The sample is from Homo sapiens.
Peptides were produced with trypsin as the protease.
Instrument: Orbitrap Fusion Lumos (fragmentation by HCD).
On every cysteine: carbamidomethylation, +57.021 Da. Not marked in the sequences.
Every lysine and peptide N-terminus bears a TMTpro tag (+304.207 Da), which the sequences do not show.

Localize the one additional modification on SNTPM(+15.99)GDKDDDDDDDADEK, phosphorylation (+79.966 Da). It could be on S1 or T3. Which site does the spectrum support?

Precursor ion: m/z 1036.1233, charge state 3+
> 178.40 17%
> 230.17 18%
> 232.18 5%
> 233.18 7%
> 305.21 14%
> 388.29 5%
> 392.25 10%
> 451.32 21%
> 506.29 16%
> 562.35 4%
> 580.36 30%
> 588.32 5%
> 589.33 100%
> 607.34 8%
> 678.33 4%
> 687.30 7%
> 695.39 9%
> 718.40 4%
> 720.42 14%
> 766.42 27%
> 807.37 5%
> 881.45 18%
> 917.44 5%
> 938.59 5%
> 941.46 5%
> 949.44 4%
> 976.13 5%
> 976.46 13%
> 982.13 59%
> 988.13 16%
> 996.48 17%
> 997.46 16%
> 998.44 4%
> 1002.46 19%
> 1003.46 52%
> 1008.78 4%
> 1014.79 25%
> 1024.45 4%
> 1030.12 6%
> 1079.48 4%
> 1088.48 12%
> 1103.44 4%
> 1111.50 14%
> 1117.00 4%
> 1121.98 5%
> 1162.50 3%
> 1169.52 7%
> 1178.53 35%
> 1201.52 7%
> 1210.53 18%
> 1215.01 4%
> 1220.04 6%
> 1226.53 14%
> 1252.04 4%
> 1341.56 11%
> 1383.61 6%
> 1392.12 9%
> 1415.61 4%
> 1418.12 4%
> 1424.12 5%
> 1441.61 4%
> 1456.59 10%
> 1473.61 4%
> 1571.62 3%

Assigned site T3: SNT(+79.97)PM(+15.99)GDKDDDDDDDADEK. Compatible with b1 at 392.25 and b2 at 506.29: T3. Not compatible: S1.

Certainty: confident
Peak labels:
ion	m/z
whole tag	305.21
b1	392.25
y1	451.32
b2	506.29
y2-H2O	562.35
y2	580.36
b3-H3PO4	589.33
b3	687.30
y3	695.39
y4	766.42
y5	881.45
b12-H3PO4++	949.44
y6	996.48
y12++	1002.46
prec-H3PO4+++	1003.46
prec-CH4SO+++	1014.79
prec-H2O+++	1030.12
y14-H2O++	1079.48
y14++	1088.48
b7	1103.44
y7	1111.50
b15-H3PO4++	1121.98
y16-CH4SO++	1178.53
y16-H2O++	1201.52
y16++	1210.53
b17-H3PO4++	1215.01
y8	1226.53
y17-H3PO4++	1252.04
y9	1341.56
y10	1456.59
y11	1571.62